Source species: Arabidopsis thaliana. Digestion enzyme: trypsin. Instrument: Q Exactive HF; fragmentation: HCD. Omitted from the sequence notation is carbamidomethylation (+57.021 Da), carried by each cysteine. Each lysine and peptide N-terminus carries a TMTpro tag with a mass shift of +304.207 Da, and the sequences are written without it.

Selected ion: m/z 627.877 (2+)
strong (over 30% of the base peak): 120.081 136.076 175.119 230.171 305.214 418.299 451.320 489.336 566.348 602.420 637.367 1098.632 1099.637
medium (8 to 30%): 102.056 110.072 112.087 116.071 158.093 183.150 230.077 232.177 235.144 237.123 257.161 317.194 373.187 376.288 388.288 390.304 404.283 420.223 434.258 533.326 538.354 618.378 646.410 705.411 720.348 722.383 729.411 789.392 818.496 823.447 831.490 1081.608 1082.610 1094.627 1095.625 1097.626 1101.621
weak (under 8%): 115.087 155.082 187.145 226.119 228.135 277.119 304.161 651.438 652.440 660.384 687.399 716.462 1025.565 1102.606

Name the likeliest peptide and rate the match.
* VVDSLYVR (prob. 90%)

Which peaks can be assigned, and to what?
112.09 (immonium R-NH3), 136.08 (immonium Y), 158.09 (y1-NH3), 175.12 (y1), 257.16 (y2-NH3), 305.21 (cleaved tag), 376.29 (a1), 404.28 (b1), 420.22 (y3-NH3), 618.38 (b3), 637.37 (y5), 687.40 (b4-H2O), 705.41 (b4), 818.50 (b5)
Likely interfering peptide: LALNDAM(+15.99)TYDK (3+, m/z 627.01): 451.32 (y1), 489.34 (b2), 566.35 (y2), 602.42 (b3), 716.46 (b4), 729.41 (y3), 831.49 (b5)